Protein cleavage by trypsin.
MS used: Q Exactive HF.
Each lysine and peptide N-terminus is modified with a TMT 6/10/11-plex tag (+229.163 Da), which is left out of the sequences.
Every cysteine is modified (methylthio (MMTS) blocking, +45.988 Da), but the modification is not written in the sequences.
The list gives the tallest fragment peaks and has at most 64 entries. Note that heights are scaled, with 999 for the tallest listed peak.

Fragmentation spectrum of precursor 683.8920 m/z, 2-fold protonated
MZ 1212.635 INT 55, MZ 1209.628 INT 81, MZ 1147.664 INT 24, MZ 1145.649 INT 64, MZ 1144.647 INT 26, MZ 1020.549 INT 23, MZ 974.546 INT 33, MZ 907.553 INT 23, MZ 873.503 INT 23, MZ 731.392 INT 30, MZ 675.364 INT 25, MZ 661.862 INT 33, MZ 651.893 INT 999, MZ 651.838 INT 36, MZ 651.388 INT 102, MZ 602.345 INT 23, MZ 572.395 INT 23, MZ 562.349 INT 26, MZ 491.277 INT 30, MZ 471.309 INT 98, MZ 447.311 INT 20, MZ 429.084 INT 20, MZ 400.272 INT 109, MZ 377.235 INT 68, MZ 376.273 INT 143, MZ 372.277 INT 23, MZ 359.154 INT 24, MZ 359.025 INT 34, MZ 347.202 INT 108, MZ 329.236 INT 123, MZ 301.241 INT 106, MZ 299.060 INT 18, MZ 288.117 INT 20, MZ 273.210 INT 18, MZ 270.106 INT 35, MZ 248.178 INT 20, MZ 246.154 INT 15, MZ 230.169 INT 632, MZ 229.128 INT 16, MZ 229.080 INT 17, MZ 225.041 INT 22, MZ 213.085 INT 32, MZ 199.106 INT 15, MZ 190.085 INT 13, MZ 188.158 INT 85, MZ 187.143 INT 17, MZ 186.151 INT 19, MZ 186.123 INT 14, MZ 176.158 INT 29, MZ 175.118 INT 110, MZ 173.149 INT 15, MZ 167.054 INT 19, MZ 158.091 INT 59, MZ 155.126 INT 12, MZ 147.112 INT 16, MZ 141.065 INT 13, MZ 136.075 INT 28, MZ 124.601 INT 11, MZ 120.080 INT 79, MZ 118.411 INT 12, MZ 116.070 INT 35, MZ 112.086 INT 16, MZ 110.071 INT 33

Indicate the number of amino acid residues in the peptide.
It has 8 residues.

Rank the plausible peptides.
{"VAAMEM[Oxidation]LK": "99%"}

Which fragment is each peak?
230.169 → cleaved tag
301.241 → a1
329.236 → b1
372.277 → a2
376.273 → y1
400.272 → b2
471.309 → b3
572.395 → y3-CH4SO
602.345 → b4
651.893 → p-CH4SO 2+
731.392 → b5
974.546 → y7-CH4SO

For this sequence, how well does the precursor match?
Since the calculated m/z is 683.8956, the error works out to -5.2 ppm.